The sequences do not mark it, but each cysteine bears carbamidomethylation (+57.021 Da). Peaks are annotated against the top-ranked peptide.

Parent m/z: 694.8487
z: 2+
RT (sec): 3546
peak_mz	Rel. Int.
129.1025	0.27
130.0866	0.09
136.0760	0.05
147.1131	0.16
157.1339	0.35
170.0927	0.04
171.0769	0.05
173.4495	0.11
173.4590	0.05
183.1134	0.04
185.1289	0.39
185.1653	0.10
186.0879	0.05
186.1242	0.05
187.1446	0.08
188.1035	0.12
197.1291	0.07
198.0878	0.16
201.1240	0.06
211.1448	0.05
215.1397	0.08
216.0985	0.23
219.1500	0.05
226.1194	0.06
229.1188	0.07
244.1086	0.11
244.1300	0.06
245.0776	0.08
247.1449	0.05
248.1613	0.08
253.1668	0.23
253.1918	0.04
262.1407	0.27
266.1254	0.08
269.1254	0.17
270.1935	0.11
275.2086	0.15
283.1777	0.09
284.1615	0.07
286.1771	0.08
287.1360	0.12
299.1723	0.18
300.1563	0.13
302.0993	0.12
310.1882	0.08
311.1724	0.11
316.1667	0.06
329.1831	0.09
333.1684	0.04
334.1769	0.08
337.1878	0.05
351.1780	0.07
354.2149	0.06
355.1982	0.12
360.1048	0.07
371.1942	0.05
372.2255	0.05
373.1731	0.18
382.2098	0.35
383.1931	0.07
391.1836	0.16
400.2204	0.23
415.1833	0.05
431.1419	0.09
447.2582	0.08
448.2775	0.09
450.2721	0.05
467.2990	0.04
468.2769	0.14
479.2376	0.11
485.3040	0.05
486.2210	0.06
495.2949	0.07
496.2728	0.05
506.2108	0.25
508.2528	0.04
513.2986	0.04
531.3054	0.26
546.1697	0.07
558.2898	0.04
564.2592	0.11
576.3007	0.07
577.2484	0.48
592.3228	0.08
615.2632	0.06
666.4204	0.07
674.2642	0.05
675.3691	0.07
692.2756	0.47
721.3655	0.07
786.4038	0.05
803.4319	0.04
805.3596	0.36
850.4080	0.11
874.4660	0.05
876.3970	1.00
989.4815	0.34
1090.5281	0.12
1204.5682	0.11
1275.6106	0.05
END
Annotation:
- 129.1025: y1-H2O
- 130.0866: y1-NH3
- 147.1131: y1
- 157.1339: a2
- 185.1289: b2
- 186.0879: internal-AN
- 187.1446: internal-TI-CO
- 188.1035: internal-NT-CO
- 197.1291: internal-TI-H2O
- 198.0878: internal-NT-H2O
- 201.1240: internal-ID-CO
- 215.1397: internal-TI
- 216.0985: internal-NT
- 229.1188: internal-ID
- 244.1300: y2-H2O
- 245.0776: internal-DE
- 262.1407: y2
- 269.1254: internal-ANT-H2O
- 286.1771: internal-TIA
- 287.1360: internal-ANT
- 299.1723: b3
- 300.1563: internal-AID
- 302.0993: internal-DAD
- 311.1724: internal-NTI-H2O
- 329.1831: internal-NTI
- 360.1048: internal-DED
- 371.1942: internal-AIDA
- 372.2255: a4
- 373.1731: y3-H2O
- 382.2098: b4-H2O
- 383.1931: b4-NH3
- 391.1836: y3
- 400.2204: b4
- 415.1833: internal-IDAD
- 431.1419: internal-DADE
- 495.2949: b5-H2O
- 496.2728: b5-NH3
- 506.2108: y4
- 577.2484: y5
- 674.2642: y6-H2O
- 692.2756: y6
- 805.3596: y7
- 876.3970: y8
- 989.4815: y9
- 1090.5281: y10
- 1204.5682: y11
- 1275.6106: y12
Call: IANTIAIDADEDK
Certainty: 0.99
Modified residues: none
Precursor error: -0.2 ppm
Bond coverage: 12 of 12
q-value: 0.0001
Protein match: Alpha-2-macroglobulin family protein (HMPREF0397_0223, D5RAI8)
Residues: 477-489
Taxon: Fusobacterium nucleatum
Residues the ladder does not order: none

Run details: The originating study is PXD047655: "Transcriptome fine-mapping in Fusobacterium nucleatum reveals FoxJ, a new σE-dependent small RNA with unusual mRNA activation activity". Sample origin: Fusobacterium nucleatum subsp. nucleatum ATCC 23726. Conditions of this sample: strain: ATCC 23726; material: cells; genome: NZ_CP028109.1. Protease: trypsin. Data were collected with HCD fragmentation on Orbitrap Fusion.